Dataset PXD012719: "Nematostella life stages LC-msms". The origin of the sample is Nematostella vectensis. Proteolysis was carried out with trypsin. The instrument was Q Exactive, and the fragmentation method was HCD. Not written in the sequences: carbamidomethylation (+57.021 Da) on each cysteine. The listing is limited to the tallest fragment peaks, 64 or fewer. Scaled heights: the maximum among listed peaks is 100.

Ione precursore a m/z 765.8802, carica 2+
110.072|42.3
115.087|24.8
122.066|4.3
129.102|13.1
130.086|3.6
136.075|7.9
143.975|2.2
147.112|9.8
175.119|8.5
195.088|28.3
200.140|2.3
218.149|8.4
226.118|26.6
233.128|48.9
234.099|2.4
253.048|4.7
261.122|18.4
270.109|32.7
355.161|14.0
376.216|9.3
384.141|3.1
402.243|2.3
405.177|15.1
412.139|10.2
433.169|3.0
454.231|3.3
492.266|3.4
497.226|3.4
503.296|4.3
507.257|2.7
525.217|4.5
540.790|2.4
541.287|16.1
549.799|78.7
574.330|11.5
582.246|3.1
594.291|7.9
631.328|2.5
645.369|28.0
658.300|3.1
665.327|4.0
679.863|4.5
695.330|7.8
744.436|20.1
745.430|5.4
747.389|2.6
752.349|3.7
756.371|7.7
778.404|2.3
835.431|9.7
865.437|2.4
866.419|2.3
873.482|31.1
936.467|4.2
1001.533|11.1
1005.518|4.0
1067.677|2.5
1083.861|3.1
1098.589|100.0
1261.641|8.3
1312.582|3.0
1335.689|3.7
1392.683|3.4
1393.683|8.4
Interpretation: GDPYPQEVAATVQR
Conf.: 99%
PTMs: none | Formula: C66H103N19O23 | Calculated monoisotopic mass: 1529.7474 Da | Backbone bonds with an ion: 11 of 13 | Neutral mass: 1529.746 Da | Residues whose order the peaks leave open: G1-D2, V12-Q13
Annotation:
110.072|42.3 "?"
115.087|24.8 "?"
122.066|4.3 "?"
129.102|13.1 "?"
130.086|3.6 "?"
136.075|7.9 "imm Y"
143.975|2.2 "?"
147.112|9.8 "?"
175.119|8.5 "y1"
195.088|28.3 "?"
200.140|2.3 "?"
218.149|8.4 "?"
226.118|26.6 "int PQ"
233.128|48.9 "int PY-CO"
234.099|2.4 "?"
253.048|4.7 "?"
261.122|18.4 "int PY"
270.109|32.7 "b3"
355.161|14.0 "int PQE"
376.216|9.3 "?"
384.141|3.1 "?"
402.243|2.3 "y3"
405.177|15.1 "a4"
412.139|10.2 "?"
433.169|3.0 "b4"
454.231|3.3 "int PQEV"
492.266|3.4 "y9-H2O++"
497.226|3.4 "?"
503.296|4.3 "y4"
507.257|2.7 "?"
525.217|4.5 "?"
540.790|2.4 "y10-H2O++"
541.287|16.1 "y10-NH3++"
549.799|78.7 "y10++"
574.330|11.5 "y5"
582.246|3.1 "?"
594.291|7.9 "?"
631.328|2.5 "y11++"
645.369|28.0 "y6"
658.300|3.1 "?"
665.327|4.0 "?"
679.863|4.5 "y12++"
695.330|7.8 "?"
744.436|20.1 "y7"
745.430|5.4 "?"
747.389|2.6 "?"
752.349|3.7 "?"
756.371|7.7 "?"
778.404|2.3 "?"
835.431|9.7 "?"
865.437|2.4 "?"
866.419|2.3 "?"
873.482|31.1 "y8"
936.467|4.2 "?"
1001.533|11.1 "y9"
1005.518|4.0 "?"
1067.677|2.5 "?"
1083.861|3.1 "?"
1098.589|100.0 "y10"
1261.641|8.3 "y11"
1312.582|3.0 "?"
1335.689|3.7 "?"
1392.683|3.4 "?"
1393.683|8.4 "?"
Likely also present: HGGCLGLGLASMGTAK (2+), giving y1 147.112, b2 195.088, y2 218.149, y4 376.216, b4 412.139, y5 507.257, b6 582.246, y6 594.291, y7 665.327, b7 695.330, b8 752.349, y9 835.431, b9 865.437, b10 936.467